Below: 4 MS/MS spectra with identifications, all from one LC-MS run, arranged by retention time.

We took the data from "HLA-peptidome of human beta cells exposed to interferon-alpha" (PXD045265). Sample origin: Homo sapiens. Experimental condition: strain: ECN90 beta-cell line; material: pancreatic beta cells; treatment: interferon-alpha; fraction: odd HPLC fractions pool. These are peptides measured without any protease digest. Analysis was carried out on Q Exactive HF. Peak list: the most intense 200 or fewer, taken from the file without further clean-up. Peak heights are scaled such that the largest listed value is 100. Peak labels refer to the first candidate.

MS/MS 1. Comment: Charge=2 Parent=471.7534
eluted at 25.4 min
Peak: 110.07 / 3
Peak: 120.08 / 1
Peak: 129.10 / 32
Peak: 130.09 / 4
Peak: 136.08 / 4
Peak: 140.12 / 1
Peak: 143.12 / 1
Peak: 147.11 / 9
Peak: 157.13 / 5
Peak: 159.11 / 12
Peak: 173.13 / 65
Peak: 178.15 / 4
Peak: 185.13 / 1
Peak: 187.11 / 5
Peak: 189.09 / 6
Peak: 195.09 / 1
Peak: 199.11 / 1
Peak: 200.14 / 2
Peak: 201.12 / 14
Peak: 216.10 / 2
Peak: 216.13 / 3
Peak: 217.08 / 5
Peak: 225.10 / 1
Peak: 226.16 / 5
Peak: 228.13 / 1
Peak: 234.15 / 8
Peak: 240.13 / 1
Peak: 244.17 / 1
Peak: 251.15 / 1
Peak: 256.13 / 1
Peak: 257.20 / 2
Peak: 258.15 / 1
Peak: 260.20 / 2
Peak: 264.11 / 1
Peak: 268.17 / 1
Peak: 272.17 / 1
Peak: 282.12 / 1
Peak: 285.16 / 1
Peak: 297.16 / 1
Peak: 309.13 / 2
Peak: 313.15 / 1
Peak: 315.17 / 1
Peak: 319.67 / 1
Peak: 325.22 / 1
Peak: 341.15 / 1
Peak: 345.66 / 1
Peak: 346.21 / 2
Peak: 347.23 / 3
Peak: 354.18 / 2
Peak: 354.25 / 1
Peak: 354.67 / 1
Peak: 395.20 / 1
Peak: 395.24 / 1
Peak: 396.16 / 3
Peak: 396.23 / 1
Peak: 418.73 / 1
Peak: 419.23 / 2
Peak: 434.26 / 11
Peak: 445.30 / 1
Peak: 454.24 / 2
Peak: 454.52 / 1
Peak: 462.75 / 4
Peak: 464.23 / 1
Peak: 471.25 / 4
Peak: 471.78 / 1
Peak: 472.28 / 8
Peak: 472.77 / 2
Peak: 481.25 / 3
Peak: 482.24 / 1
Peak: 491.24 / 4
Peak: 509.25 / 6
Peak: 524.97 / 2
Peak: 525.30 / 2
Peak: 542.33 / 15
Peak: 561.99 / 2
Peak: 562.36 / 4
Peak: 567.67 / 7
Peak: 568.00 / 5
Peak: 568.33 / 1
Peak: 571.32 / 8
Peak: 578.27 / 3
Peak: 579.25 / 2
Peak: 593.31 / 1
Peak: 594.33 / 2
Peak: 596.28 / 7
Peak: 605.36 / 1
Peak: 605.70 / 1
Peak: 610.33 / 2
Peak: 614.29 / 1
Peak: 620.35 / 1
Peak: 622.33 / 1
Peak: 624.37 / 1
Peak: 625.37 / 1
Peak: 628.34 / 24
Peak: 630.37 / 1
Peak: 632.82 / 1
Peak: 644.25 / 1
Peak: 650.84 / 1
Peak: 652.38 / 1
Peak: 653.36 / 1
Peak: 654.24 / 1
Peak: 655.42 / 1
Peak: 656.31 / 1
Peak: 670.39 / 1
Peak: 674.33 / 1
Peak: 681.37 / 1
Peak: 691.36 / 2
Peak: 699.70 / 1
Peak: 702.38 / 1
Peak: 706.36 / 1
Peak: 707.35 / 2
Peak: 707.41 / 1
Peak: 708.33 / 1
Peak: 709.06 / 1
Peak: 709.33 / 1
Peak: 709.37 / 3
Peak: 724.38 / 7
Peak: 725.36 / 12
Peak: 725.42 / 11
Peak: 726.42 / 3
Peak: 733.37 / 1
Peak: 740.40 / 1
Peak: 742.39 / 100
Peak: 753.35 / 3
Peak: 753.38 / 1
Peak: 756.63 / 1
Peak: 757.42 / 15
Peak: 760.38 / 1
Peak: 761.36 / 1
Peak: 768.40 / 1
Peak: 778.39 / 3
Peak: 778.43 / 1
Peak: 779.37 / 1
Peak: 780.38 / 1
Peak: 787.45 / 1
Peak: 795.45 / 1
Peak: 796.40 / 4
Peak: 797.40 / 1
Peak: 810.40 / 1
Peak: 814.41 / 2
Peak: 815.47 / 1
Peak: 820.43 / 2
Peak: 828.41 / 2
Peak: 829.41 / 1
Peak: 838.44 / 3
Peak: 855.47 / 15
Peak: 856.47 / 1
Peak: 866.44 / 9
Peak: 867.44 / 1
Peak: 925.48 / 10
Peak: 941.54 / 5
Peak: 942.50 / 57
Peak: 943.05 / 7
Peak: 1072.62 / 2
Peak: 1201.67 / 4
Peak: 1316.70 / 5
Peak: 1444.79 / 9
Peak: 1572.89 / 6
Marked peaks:
110.07: imm H
129.10: y1-H2O
130.09: y1-NH3
147.11: y1
173.13: a2
195.09: int GH
200.14: int LN-CO
201.12: b2
216.13: y2-H2O
225.10: int HS
228.13: int LN
234.15: y2
264.11: int GHS-H2O
282.12: int GHS
285.16: int LNG
297.16: b3-H2O
309.13: int NGH
315.17: b3
347.23: y3
354.18: b4-H2O
395.20: int GHSL
396.16: int NGHS
419.23: y8-H2O++
434.26: y4
462.75: parent-H2O++
481.25: a5
491.24: b5-H2O
509.25: b5
571.32: y5
578.27: b6-H2O
579.25: b6-NH3
596.28: b6
610.33: y6-H2O
628.34: y6
681.37: a7
691.36: b7-H2O
709.37: b7
724.38: y7-H2O
725.36: y7-NH3
742.39: y7
768.40: a8
778.39: b8-H2O
779.37: b8-NH3
780.38: b8-NH3 M+1
796.40: b8
797.40: b8 M+1
838.44: y8-NH3
855.47: y8
856.47: y8 M+1
942.50: parent
Proposed peptides:
- SLNGHSLSK [secure]
Bond coverage: 8 of 8; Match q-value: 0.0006; Species: Homo sapiens; Precursor neutral mass: 941.492 Da

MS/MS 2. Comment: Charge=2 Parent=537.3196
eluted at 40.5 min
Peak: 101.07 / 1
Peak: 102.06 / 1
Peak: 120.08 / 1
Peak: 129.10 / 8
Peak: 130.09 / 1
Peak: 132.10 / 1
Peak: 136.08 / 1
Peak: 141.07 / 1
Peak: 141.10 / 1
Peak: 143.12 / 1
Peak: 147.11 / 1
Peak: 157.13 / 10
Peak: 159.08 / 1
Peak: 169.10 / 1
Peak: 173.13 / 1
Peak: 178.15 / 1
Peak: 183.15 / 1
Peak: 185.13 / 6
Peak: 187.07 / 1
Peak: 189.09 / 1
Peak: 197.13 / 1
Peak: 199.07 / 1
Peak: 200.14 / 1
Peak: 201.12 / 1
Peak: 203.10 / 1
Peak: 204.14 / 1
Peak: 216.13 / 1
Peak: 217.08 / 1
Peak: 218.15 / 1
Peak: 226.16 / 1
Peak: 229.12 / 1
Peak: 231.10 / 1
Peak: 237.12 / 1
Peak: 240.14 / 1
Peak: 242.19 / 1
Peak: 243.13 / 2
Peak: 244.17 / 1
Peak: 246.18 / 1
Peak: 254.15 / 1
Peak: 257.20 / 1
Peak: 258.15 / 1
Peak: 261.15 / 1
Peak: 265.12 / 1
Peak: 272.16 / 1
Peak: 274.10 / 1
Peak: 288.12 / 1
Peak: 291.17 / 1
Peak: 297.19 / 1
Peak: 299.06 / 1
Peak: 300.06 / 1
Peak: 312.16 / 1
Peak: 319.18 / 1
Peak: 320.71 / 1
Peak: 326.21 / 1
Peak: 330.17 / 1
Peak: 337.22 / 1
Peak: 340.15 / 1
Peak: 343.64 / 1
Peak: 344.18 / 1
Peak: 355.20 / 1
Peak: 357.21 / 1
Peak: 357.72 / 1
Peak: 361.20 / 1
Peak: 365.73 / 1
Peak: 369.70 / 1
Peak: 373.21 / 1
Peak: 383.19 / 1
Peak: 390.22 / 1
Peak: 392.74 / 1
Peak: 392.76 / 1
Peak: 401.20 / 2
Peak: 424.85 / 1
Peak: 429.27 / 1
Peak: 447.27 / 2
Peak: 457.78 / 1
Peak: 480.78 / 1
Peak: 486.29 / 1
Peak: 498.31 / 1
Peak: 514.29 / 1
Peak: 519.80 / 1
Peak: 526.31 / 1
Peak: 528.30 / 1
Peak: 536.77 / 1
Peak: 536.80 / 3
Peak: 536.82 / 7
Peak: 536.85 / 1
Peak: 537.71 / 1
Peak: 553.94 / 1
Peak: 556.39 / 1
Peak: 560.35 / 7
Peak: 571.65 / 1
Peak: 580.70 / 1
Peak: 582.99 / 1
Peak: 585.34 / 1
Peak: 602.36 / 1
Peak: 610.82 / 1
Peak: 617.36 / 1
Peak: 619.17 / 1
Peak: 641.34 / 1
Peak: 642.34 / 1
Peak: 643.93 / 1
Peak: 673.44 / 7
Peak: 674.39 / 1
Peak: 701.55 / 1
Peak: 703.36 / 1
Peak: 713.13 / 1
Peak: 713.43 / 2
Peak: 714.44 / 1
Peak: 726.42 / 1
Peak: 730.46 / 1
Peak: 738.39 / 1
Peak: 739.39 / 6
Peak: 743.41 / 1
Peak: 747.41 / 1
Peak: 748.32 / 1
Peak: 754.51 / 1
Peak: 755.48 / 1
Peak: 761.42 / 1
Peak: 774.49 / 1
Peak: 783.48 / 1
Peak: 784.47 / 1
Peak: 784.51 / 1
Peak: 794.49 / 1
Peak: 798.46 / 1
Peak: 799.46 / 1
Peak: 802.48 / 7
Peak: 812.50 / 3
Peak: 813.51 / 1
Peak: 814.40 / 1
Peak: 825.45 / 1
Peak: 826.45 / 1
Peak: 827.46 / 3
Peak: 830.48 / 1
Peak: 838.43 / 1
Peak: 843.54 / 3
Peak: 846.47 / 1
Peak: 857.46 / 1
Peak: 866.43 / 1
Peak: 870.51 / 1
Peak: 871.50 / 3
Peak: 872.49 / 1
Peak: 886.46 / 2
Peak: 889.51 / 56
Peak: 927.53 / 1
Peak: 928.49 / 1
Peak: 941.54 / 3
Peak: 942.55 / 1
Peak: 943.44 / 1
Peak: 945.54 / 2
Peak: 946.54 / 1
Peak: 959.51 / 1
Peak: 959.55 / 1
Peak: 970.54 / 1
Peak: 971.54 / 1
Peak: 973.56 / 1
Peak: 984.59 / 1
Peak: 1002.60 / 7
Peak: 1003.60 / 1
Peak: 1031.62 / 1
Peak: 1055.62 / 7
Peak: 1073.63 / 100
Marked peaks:
102.06: imm E
129.10: y1-H2O
130.09: y1-NH3
147.11: y1
157.13: a2
173.13: int LS-CO
185.13: b2
189.09: int SE-CO
199.07: int SE-H2O
201.12: int LS
204.14: y2
217.08: int SE
243.13: int EI
244.17: a3
254.15: b3-H2O
272.16: b3
291.17: y3
312.16: int LSE-H2O
330.17: int LSE
337.22: y6++
373.21: a4
383.19: b4-H2O
392.74: y7-H2O++
401.20: b4
447.27: y4
486.29: a5
514.29: b5
560.35: y5
673.44: y6
755.48: a7
783.48: b7
784.47: b7 M+1
802.48: y7
870.51: b8
871.50: y8-H2O
872.49: y8-NH3
889.51: y8
927.53: b9
984.59: y9-H2O
1002.60: y9
1003.60: y9 M+1
1073.63: parent
Proposed peptides:
- ALSEILRSGK [secure]
Bond coverage: 9 of 9; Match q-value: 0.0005; Precursor neutral mass: 1072.625 Da

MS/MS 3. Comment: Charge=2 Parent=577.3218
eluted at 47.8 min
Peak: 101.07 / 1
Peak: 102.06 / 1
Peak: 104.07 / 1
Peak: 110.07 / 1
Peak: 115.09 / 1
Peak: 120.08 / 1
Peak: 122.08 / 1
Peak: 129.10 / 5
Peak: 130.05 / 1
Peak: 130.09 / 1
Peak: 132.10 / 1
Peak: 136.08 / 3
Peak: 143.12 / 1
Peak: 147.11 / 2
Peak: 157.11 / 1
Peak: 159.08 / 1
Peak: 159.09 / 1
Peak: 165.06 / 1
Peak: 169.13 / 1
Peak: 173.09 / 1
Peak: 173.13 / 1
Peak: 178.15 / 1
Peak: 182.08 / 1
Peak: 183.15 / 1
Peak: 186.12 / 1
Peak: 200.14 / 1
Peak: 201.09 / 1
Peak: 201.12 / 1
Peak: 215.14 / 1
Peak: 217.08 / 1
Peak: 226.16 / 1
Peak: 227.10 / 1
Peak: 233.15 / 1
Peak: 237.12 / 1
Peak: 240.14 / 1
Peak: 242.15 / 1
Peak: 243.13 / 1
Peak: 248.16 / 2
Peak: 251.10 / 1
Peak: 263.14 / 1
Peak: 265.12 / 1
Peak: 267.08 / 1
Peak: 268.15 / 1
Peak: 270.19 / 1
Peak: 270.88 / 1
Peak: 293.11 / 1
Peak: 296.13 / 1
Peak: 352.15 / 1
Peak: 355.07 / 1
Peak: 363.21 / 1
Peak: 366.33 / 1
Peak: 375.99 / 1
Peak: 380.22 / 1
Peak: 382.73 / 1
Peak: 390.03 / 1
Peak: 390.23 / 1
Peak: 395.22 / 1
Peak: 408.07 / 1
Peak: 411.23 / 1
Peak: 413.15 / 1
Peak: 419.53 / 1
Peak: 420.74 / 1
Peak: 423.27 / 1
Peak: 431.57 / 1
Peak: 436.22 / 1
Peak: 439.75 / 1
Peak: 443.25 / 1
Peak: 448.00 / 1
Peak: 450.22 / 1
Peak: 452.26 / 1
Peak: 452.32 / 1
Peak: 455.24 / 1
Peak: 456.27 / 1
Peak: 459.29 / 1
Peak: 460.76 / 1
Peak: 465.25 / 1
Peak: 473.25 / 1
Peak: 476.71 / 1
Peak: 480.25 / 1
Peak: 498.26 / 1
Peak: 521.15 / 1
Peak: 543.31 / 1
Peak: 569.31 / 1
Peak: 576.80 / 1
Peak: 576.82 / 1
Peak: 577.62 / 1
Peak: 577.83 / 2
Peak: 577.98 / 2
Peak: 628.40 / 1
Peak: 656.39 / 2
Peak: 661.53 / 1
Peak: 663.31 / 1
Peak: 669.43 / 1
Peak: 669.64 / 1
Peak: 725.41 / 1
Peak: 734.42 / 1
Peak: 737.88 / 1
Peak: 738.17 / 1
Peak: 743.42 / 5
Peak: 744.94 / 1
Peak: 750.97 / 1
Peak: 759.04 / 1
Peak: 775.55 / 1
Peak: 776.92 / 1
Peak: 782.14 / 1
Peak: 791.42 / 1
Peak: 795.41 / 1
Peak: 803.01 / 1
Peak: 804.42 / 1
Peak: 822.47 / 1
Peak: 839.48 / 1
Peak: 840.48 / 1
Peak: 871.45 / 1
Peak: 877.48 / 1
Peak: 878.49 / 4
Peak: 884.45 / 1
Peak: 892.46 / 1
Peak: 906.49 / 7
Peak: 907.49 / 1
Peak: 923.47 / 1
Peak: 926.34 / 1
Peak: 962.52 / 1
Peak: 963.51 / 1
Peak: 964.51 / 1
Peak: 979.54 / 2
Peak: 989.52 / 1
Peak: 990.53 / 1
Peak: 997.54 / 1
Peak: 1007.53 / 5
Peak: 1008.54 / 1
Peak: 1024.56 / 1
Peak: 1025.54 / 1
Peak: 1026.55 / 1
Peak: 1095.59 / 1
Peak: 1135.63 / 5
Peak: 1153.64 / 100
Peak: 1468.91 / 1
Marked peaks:
129.10: y1-H2O
130.09: y1-NH3
136.08: imm Y
147.11: y1
159.09: imm W
248.16: y2
270.19: b2
352.15: int SYT
363.21: b6-H2O++
411.23: y3
456.27: b3
480.25: y4-H2O
498.26: y4
543.31: b4
628.40: a5
656.39: b5
725.41: b6-H2O
743.42: b6
878.49: a7
884.45: y7
906.49: b7
907.49: b7 M+1
979.54: a8
989.52: b8-H2O
990.53: b8-H2O M+1
997.54: y8
1007.53: b8
1008.54: b8 M+1
1153.64: parent
Proposed peptides:
- RLWSLSYTK [secure]
Bond coverage: 8 of 8; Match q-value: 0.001; Species: Homo sapiens; Precursor neutral mass: 1152.629 Da

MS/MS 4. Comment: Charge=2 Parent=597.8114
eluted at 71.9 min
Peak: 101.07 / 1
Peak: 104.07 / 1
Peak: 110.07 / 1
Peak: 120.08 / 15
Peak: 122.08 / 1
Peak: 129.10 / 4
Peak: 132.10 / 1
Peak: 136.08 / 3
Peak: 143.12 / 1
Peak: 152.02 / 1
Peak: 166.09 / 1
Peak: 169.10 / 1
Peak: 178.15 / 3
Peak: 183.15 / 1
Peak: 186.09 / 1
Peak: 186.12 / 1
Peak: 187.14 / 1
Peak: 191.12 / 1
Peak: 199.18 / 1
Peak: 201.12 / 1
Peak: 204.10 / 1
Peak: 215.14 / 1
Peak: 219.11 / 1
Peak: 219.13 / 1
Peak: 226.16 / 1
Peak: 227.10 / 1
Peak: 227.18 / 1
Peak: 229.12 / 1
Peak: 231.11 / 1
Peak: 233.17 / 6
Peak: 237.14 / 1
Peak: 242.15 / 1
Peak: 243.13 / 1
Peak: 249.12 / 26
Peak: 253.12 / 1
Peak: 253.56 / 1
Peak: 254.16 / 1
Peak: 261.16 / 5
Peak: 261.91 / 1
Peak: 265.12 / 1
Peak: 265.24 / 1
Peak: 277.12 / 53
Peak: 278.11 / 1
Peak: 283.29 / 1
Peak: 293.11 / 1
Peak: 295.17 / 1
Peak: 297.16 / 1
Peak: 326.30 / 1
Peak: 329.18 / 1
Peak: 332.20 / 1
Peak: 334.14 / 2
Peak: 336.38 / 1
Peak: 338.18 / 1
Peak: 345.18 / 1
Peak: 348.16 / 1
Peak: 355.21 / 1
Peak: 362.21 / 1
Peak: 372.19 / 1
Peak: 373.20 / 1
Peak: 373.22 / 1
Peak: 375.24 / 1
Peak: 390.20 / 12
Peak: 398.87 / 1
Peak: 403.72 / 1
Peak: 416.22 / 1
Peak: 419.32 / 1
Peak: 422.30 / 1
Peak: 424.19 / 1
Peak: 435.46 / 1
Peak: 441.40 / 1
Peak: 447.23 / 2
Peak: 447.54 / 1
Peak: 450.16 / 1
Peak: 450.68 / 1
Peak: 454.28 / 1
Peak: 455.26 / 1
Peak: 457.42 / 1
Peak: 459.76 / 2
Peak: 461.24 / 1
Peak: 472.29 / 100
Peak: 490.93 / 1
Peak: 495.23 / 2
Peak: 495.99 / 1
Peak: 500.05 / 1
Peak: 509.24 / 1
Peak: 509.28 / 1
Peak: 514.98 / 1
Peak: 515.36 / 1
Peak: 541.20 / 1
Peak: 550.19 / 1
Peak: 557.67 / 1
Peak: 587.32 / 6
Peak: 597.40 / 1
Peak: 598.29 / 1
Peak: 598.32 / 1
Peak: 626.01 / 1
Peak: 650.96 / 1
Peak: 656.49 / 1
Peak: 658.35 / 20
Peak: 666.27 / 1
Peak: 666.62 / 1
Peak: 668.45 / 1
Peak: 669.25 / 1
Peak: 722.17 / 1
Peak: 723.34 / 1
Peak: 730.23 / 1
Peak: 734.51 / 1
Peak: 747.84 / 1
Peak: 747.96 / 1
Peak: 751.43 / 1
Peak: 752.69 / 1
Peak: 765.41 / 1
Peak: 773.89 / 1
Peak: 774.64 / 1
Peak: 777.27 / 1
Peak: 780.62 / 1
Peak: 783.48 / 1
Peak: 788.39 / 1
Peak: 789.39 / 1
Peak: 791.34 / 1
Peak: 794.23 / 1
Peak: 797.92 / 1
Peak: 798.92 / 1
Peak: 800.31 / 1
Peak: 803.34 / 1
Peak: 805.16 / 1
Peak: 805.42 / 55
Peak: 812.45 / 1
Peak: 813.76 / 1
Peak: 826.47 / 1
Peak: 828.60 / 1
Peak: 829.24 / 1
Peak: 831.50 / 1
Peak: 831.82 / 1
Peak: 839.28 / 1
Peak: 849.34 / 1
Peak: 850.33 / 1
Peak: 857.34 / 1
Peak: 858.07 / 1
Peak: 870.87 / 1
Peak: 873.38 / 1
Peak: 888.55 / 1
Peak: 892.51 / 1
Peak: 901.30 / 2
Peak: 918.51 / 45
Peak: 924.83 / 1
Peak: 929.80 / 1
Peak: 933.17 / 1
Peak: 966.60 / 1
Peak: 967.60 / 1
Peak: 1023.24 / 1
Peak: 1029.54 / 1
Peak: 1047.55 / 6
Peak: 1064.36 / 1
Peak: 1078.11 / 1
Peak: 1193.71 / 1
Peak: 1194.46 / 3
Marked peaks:
120.08: imm F
191.12: int FA-CO
201.12: y2-H2O
215.14: int EI-CO
219.11: int FA
219.13: y2
233.17: int IF-CO
243.13: int EI
249.12: a2
254.16: int PR
261.16: int IF
277.12: b2
332.20: int IFA
334.14: int FAD
355.21: int PRT
362.21: a3
372.19: b3-H2O
373.20: b3-H2O M+1
375.24: y3
390.20: b3
447.23: int IFAD
454.28: y4-H2O
455.26: y4-NH3
459.76: y8++
461.24: int EIFA
472.29: y4
587.32: y5
658.35: y6
723.34: b6
805.42: y7
918.51: y8
1029.54: y9-H2O
1047.55: y9
Proposed peptides:
- FEIFADPRTV [secure]
Bond coverage: 8 of 9; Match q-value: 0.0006; Species: Homo sapiens; Precursor neutral mass: 1193.608 Da